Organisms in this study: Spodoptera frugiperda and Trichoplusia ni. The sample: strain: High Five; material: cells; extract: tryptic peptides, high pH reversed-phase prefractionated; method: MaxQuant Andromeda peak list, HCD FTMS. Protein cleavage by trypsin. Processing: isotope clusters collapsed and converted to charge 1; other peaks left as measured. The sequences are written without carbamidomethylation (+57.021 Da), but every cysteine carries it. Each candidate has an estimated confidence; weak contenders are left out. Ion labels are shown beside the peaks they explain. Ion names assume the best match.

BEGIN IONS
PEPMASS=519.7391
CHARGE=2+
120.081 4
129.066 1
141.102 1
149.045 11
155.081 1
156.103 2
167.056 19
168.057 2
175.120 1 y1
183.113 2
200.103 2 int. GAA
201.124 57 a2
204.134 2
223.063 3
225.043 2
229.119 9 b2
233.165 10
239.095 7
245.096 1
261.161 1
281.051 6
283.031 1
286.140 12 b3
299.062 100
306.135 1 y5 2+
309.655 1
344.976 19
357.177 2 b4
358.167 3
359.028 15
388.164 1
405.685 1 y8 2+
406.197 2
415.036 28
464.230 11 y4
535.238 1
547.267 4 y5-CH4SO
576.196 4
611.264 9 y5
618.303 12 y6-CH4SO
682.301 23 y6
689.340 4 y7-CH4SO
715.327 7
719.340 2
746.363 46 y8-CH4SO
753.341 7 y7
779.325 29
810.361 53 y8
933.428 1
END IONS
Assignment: DIGAAM[Oxidation]GTMR
Match probability: 0.99
Mods: oxidation on M6; Elemental formula: C40H71N13O15S2; Theoretical neutral mass: 1037.4634 Da; Error: +0.2 ppm; Explained intensity: 46%; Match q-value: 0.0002; Residues the ladder does not order: D1-I2, G7-M9